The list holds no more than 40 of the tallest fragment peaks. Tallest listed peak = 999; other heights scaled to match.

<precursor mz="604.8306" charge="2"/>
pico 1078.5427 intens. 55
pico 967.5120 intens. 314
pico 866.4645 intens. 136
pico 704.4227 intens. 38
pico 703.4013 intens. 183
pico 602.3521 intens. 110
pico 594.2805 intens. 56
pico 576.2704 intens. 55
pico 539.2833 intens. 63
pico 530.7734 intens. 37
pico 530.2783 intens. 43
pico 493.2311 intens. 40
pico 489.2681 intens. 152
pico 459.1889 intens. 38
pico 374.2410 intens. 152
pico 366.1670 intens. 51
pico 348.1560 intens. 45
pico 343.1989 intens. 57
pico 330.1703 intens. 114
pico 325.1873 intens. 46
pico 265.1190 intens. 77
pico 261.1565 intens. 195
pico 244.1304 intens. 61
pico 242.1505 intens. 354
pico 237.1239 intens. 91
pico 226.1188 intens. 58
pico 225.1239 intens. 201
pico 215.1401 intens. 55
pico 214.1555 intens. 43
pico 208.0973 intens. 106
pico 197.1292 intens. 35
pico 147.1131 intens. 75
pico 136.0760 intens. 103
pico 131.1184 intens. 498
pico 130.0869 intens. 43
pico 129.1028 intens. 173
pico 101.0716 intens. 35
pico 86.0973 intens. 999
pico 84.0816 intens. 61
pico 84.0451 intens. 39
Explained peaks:
84.0451 imm. Q-NH3
84.0816 imm. K-NH3
86.0973 imm. L/I
101.0716 imm. Q
129.1028 y_1-H2O
130.0869 y_1-NH3
136.0760 imm. Y
147.1131 y_1
197.1292 internal TL-H2O
214.1555 a_2
215.1401 internal TL
225.1239 b_2-NH3
237.1239 internal TY-CO
242.1505 b_2
244.1304 y_2-NH3
261.1565 y_2
265.1190 internal TY
325.1873 b_3-H2O
343.1989 b_3
348.1560 internal TYT-H2O
366.1670 internal TYT
374.2410 y_3
489.2681 y_4
493.2311 internal YTLD
539.2833 y_9-H2O^2
602.3521 y_5
703.4013 y_6
866.4645 y_7
967.5120 y_8
1078.5427 y_9-NH3
Best match: LQTYTLDLNK, 0.99
Chemical formula: C54H89N13O18 | Calculated mass: 1207.6449 Da | Protein match: Succinate dehydrogenase [ubiquinone] iron-sulfur subunit, mitochondrial (SdhB, T1QD46) | Order taken from the database: L1-Q2

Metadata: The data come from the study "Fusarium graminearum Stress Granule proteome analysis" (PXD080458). The sample was taken from Fusarium graminearum. Conditions of this sample: extract: stress granule-enriched fraction. enzyme=trypsin. MS/MS acquired on Q Exactive.